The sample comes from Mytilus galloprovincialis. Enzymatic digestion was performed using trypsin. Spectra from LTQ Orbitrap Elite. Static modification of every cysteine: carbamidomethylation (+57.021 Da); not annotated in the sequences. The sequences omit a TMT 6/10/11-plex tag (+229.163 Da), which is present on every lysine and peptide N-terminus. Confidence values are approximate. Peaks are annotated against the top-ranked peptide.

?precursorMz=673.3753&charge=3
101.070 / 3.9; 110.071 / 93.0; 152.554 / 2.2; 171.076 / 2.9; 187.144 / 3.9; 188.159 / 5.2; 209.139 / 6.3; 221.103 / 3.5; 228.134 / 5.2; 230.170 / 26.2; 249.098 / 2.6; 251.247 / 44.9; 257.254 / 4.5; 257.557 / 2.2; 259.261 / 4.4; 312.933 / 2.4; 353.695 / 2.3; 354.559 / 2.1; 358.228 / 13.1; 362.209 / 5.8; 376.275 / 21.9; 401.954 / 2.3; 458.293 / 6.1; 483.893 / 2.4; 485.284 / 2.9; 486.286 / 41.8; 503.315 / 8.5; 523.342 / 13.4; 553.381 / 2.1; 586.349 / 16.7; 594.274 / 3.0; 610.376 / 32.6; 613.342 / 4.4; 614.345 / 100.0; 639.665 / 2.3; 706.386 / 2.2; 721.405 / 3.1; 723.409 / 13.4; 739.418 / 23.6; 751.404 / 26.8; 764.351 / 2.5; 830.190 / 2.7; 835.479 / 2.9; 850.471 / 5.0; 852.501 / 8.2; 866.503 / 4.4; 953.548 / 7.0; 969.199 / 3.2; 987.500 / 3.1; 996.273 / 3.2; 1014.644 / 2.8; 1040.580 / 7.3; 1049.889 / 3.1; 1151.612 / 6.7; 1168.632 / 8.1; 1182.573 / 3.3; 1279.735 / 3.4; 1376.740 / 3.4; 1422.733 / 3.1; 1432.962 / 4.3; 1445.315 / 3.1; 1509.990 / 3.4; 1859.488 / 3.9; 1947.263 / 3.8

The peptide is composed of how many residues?
13 residues in total.

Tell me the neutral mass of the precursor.
(m/z − 1.00728) × 3 = 2017.104 Da.

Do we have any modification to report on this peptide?
None.

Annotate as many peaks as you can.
{"376.275": "y1 +K", "523.342": "y2 +F", "610.376": "y3 +S", "739.418": "y4 +E", "852.501": "y5 +L", "953.548": "y6 +T", "1040.580": "y7 +S", "1168.632": "y8 +Q", "358.228": "b1 +Q", "486.286": "b2 +Q", "614.345": "b3 +Q", "751.404": "b4 +H", "850.471": "b5 +V", "721.405": "y4-H2O", "835.479": "y5-NH3", "1151.612": "y8-NH3", "458.293": "a2", "586.349": "a3", "723.409": "a4", "228.134": "int. VQ", "101.070": "imm(Q)", "110.071": "imm(H)", "230.170": "tag ion"}

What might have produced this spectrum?
QQQHVQSTLESFK (99%)

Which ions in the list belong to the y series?
y1, y2, y3, y4, y5, y6, y7 and y8.

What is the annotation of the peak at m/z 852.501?
m/z 852.501 represents y5, namely the last 5 residues (LESFK), charge 1+.